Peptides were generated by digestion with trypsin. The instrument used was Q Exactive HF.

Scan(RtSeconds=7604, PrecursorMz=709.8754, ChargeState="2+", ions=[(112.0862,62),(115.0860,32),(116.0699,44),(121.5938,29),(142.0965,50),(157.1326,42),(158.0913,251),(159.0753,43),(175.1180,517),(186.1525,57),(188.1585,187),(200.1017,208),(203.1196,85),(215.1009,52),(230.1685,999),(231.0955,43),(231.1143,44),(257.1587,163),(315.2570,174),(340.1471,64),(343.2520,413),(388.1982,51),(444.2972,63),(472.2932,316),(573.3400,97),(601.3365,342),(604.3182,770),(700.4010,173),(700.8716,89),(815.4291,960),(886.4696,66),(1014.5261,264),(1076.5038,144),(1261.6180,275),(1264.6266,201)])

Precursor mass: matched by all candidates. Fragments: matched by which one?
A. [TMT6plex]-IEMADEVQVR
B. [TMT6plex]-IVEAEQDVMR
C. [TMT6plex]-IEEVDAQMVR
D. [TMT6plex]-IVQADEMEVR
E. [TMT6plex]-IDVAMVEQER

[TMT6plex]-IEEVDAQMVR (C).

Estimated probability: 99%
What each peak is: {"112.0862": "R-NH3 immonium", "158.0913": "y(1)-NH3", "175.1180": "y(1)", "200.1017": "internal-AQ", "203.1196": "internal-MV-CO", "215.1009": "internal-VD", "230.1685": "tag ion", "231.1143": "internal-MV", "257.1587": "y(2)-NH3", "315.2570": "a(1)", "343.2520": "b(1)", "388.1982": "y(3)-NH3", "444.2972": "a(2)", "472.2932": "b(2)", "573.3400": "a(3)", "601.3365": "b(3)", "604.3182": "y(5)", "700.4010": "b(4)", "700.8716": "p-H2O 2+", "815.4291": "b(5)", "886.4696": "b(6)", "1014.5261": "b(7)", "1076.5038": "y(9)"}